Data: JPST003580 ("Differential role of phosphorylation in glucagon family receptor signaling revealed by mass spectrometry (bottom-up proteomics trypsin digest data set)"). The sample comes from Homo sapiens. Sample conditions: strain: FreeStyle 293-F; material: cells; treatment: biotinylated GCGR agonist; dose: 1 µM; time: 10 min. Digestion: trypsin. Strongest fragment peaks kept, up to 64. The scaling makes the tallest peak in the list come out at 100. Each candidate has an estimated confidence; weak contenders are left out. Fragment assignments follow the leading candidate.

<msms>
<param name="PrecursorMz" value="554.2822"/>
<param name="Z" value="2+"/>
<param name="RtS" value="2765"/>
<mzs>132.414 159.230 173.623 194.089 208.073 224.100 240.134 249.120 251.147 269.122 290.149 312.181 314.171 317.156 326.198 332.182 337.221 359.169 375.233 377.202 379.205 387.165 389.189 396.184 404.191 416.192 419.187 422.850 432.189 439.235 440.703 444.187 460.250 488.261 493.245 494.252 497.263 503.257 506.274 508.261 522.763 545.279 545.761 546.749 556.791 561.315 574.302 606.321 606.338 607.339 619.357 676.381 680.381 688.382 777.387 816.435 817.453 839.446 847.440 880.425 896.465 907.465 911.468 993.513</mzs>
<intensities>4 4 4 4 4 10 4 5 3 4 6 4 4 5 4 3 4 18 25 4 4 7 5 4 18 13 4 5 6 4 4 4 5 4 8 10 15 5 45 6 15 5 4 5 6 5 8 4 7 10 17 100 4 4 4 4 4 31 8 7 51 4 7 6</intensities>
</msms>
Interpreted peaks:
375.233 y3
506.274 y4
619.357 y5
676.381 y6
839.446 y7
896.465 y8
993.513 y9
497.263 y9++
269.122 b3
432.189 b4
488.261 y4-H2O
194.089 b2-H2O
404.191 a4
545.279 parent-H2O++
545.761 parent-NH3++
Putative IDs:
1. (+57.02)-GPGYGIMSIR (confidence 90%)
Monoisotopic mass: 1106.5543 Da
Precursor mass error: -4.0 ppm
Bonds covered: 7 of 9
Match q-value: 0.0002
Protein match: 2-oxoisovalerate dehydrogenase subunit alpha, mitochondrial (BCKDHA, P12694)
Residues: 288-297
Order taken from the database: S8-R10